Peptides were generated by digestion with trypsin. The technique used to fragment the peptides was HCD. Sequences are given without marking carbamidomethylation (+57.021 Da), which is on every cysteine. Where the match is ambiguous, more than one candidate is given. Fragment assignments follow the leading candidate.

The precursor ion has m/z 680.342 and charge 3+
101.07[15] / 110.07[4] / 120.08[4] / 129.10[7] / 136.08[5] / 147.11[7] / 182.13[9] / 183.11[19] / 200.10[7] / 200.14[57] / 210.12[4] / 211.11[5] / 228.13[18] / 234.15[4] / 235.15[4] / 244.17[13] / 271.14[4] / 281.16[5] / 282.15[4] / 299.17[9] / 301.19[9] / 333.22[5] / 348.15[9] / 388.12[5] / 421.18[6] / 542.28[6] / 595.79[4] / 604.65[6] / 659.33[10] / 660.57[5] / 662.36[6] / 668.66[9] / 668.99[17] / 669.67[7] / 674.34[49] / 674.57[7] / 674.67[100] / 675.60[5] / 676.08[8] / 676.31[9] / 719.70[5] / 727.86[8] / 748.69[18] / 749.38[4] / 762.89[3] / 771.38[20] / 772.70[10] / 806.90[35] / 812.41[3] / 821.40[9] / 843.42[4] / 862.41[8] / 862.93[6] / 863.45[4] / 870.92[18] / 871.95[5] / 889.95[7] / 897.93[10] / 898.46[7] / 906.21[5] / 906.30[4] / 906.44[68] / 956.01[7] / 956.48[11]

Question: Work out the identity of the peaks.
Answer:
a1 101.07
imm H 110.07
y1-H2O 129.10
imm Y 136.08
y1 147.11
int. AQ 200.10
a2 200.14
b2-H2O 210.12
b2-NH3 211.11
b2 228.13
y2 244.17
b3-H2O 281.16
b3-NH3 282.15
b3 299.17
y3 301.19
y11²⁺ 659.33
parent-H2O³⁺ 674.34
parent-NH3³⁺ 674.67
y12²⁺ 727.86
y13²⁺ 771.38
y14²⁺ 806.90
y15-NH3²⁺ 862.41
y15²⁺ 870.92
y16-NH3²⁺ 897.93
y16²⁺ 906.44

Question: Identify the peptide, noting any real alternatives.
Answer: QVAQASHSYRVYYNAGPK [99%]